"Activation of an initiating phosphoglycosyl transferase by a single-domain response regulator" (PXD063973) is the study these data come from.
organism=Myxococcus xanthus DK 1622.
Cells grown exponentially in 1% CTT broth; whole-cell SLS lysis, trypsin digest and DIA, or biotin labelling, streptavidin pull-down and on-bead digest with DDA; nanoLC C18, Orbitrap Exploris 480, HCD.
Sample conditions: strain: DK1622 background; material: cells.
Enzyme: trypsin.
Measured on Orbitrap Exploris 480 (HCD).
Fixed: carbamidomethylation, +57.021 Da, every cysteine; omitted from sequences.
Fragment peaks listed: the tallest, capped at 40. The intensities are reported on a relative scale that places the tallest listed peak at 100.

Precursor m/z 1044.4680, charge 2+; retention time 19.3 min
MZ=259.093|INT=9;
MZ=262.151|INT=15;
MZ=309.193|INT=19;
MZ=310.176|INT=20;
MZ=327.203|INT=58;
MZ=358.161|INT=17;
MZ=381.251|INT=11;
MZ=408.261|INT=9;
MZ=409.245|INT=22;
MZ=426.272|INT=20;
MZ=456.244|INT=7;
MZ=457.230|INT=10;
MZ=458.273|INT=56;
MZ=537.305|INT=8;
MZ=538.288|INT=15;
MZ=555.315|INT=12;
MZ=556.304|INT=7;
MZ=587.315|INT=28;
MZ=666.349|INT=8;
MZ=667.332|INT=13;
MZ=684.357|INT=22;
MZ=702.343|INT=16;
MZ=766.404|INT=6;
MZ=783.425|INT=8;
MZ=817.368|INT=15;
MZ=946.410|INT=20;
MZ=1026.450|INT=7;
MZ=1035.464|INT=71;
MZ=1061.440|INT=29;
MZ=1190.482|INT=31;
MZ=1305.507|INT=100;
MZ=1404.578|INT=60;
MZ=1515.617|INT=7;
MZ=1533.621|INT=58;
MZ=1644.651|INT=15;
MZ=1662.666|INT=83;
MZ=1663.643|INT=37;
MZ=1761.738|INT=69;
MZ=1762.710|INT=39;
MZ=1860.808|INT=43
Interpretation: QVVVEEVDEDEDDEPVSR - 0.99
PTMs: none
Formula: C85H134N22O39
Monoisotopic mass: 2086.9179 Da
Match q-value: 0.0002
Organism: Myxococcus xanthus
Precursor neutral mass: 2086.921 Da
Residues the ladder does not order: Q1-V2, P15-V16, S17-R18
Peaks accounted for:
MZ=259.093|INT=9 [EE internal];
MZ=262.151|INT=15 [y2+];
MZ=309.193|INT=19 [b3-H2O+];
MZ=310.176|INT=20 [b3-NH3+];
MZ=327.203|INT=58 [b3+];
MZ=358.161|INT=17 [VEE internal];
MZ=381.251|INT=11 [?];
MZ=408.261|INT=9 [b4-H2O+];
MZ=409.245|INT=22 [b4-NH3+];
MZ=426.272|INT=20 [b4+];
MZ=456.244|INT=7 [?];
MZ=457.230|INT=10 [VVEE internal];
MZ=458.273|INT=56 [y4+];
MZ=537.305|INT=8 [b5-H2O+];
MZ=538.288|INT=15 [b5-NH3+];
MZ=555.315|INT=12 [b5+];
MZ=556.304|INT=7 [?];
MZ=587.315|INT=28 [y5+];
MZ=666.349|INT=8 [b6-H2O+];
MZ=667.332|INT=13 [b6-NH3+];
MZ=684.357|INT=22 [b6+];
MZ=702.343|INT=16 [y6+];
MZ=766.404|INT=6 [b7-NH3+];
MZ=783.425|INT=8 [b7+];
MZ=817.368|INT=15 [y7+];
MZ=946.410|INT=20 [y8+];
MZ=1026.450|INT=7 [?];
MZ=1035.464|INT=71 [precursor-H2O++];
MZ=1061.440|INT=29 [y9+];
MZ=1190.482|INT=31 [y10+];
MZ=1305.507|INT=100 [y11+];
MZ=1404.578|INT=60 [y12+];
MZ=1515.617|INT=7 [y13-H2O+];
MZ=1533.621|INT=58 [y13+];
MZ=1644.651|INT=15 [y14-H2O+];
MZ=1662.666|INT=83 [y14+];
MZ=1663.643|INT=37 [?];
MZ=1761.738|INT=69 [y15+];
MZ=1762.710|INT=39 [?];
MZ=1860.808|INT=43 [y16+]